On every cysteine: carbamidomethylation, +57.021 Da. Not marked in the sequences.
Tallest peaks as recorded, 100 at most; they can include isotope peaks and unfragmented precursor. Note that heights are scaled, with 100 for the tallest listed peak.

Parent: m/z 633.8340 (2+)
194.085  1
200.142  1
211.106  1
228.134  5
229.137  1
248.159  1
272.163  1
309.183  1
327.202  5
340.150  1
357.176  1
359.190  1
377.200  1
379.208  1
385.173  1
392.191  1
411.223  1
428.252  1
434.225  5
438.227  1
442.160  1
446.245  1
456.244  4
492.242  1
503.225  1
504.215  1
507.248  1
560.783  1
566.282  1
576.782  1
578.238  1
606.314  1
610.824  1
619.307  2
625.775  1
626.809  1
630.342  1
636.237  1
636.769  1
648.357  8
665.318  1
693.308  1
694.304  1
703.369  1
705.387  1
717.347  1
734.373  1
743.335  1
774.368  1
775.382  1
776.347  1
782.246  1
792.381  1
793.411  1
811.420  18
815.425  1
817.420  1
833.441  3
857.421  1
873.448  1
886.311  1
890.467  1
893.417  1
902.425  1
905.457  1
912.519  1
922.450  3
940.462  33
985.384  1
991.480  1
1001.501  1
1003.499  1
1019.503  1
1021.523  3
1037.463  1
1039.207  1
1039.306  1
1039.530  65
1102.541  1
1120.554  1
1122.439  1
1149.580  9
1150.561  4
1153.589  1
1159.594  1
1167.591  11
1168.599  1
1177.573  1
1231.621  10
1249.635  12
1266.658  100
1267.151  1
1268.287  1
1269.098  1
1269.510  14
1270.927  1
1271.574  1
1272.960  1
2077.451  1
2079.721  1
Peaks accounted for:
| m/z | ion |
|---|---|
| 248.16 | y2+ |
| 377.20 | y3+ |
| 434.23 | y4+ |
| 648.36 | y5+ |
| 811.42 | y6+ |
| 940.46 | y7+ |
| 1039.53 | y8+ |
| 1167.59 | y9+ |
| 228.13 | b2+ |
| 327.20 | b3+ |
| 456.24 | b4+ |
| 619.31 | b5+ |
| 833.44 | b6+ |
| 890.47 | b7+ |
| 1019.50 | b8+ |
| 1120.55 | b9+ |
| 560.78 | b9++ |
| 359.19 | y3-H2O+ |
| 630.34 | y5-H2O+ |
| 793.41 | y6-H2O+ |
| 922.45 | y7-H2O+ |
| 1021.52 | y8-H2O+ |
| 1149.58 | y9-H2O+ |
| 1150.56 | y9-NH3+ |
| 211.11 | b2-NH3+ |
| 815.43 | b6-H2O+ |
| 1001.50 | b8-H2O+ |
| 1102.54 | b9-H2O+ |
| 200.14 | a2+ |
| 428.25 | a4+ |
| 1266.66 | prec+ |
| 272.16 | int. K[hydroxyisobutyryl]G |
| 357.18 | int. QVE |
| 507.25 | int. EYK[hydroxyisobutyryl] |
| 606.31 | int. VEYK[hydroxyisobutyryl] |
| 229.14 | b2+ 13C |
| 1168.60 | y9+ 13C |
Best candidate: VQVEYK[hydroxyisobutyryl]GETK, probability 90%
Modified residues: hydroxyisobutyrylation on K6
Formula: C56H91N13O20
Calculated mass: 1265.6503 Da
Bond coverage: 9 of 9
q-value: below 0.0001
Neutral mass: 1265.653 Da

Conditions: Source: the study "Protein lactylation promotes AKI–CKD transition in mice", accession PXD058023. The biological material was derived from Mus musculus. Protease for the digest: trypsin. Note that the instrument was timsTOF Pro. The peak lists were processed by MaxQuant, which moves fragments of known charge to their 1+ m/z.